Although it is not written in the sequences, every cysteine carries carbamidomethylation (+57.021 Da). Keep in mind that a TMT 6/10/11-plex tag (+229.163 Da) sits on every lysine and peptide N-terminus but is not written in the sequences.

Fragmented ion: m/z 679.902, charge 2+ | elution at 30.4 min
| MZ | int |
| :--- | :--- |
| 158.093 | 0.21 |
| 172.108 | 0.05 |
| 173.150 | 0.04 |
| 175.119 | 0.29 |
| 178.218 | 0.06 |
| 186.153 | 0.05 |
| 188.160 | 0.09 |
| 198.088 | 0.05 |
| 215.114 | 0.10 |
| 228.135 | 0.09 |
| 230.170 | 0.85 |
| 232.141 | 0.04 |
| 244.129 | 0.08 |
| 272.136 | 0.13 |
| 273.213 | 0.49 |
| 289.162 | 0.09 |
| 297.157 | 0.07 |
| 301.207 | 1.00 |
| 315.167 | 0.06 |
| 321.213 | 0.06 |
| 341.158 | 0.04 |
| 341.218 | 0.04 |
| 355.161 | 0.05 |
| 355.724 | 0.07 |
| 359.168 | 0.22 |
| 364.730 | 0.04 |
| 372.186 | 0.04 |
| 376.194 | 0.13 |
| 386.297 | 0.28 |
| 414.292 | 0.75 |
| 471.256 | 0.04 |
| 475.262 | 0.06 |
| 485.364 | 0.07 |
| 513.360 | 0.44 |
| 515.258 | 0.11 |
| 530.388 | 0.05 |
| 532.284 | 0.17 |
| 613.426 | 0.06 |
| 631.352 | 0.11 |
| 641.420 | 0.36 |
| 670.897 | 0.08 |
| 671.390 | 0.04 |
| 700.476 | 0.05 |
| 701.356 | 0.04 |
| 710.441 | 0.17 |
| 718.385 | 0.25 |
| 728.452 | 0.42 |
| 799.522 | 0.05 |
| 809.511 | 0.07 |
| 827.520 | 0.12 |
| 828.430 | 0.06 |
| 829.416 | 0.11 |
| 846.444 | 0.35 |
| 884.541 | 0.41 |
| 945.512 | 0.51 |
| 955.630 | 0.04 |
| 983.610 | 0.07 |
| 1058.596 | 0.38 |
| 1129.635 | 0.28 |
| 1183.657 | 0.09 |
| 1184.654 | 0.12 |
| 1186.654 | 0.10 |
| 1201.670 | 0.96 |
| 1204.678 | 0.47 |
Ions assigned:
158.093	y1-NH3
175.119	y1
215.114	y2-NH3
228.135	int. VQ
230.170	whole tag
232.141	y2
244.129	int. SVG
272.136	y3-NH3
273.213	a1
289.162	y3
297.157	int. VQS-H2O
301.207	b1
315.167	int. VQS
341.218	int. IVQ
359.168	y4-NH3
372.186	int. QSVG
376.194	y4
386.297	a2
414.292	b2
475.262	y5
485.364	a3
513.360	b3
515.258	y6-NH3
532.284	y6
613.426	a4
631.352	y7
641.420	b4
670.897	prec-H2O++
671.390	prec-NH3++
701.356	y8-NH3
710.441	b5-H2O
718.385	y8
728.452	b5
799.522	a6
809.511	b6-H2O
827.520	b6
828.430	y9-H2O
829.416	y9-NH3
846.444	y9
884.541	b7
945.512	y10
983.610	b8
1058.596	y11
Sequence: AIVQSVGVSGGR
Posterior probability: 99%
Chemical formula: C55[13C]4H104N17[15N]O18; Bond coverage: 11 of 11; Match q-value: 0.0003; Observed mass: 1357.789 Da; Peptide ends: one end was not made by the enzyme; Order not shown by the fragments: none

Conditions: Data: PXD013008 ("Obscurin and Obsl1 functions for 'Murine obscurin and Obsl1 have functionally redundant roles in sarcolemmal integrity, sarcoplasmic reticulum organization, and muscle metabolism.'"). Sample species: Mus musculus. Recorded for this sample: run type: fraction series; material: soleus muscle. The proteins underwent trypsin digestion. Acquisition: HCD on LTQ Orbitrap Elite.